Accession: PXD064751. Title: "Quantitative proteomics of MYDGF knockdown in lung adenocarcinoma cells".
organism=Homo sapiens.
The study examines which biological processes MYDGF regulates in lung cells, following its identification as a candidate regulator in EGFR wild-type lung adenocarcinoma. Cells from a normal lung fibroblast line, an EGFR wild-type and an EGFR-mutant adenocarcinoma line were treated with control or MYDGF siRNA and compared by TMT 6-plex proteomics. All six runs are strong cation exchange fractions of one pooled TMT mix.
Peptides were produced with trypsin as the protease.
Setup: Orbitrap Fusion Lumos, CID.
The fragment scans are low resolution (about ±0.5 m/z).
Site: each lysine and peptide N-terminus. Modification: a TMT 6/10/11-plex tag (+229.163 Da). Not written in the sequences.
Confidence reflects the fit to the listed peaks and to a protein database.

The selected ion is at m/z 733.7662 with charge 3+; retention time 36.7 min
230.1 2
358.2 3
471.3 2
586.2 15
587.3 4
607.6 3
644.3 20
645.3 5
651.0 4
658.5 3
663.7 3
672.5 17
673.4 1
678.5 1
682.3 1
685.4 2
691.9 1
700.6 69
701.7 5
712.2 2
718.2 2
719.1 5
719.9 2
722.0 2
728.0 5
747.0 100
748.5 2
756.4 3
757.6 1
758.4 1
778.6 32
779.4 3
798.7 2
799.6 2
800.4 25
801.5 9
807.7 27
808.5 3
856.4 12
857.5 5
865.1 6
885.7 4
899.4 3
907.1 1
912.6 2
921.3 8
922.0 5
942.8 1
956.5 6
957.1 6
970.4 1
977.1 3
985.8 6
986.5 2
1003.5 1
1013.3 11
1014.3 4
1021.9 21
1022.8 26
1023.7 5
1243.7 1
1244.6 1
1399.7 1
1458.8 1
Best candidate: QIDVDVSKPDLTAALR
Reliability: secure
PTMs: only the fixed ones | Bonds covered: 11 of 15 | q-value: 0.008 | Cleavage: one end was not made by the enzyme | Order not shown by the fragments: V4-D5, P9-D10, L11-T12
Fragment assignments:
mz,ion
358.2,b1
471.3,b2
586.2,b3
587.3,b3 M+1
607.6,y9++
644.3,y6
645.3,y6 M+1
651.0,y10++
672.5,b8++
700.6,y11++
728.0,prec-H2O+++
778.6,b10++
800.4,b5
801.5,b5 M+1
807.7,y13++
856.4,y8
857.5,y8 M+1
865.1,y14++
885.7,b12++
899.4,b6
956.5,b14++
1013.3,b15++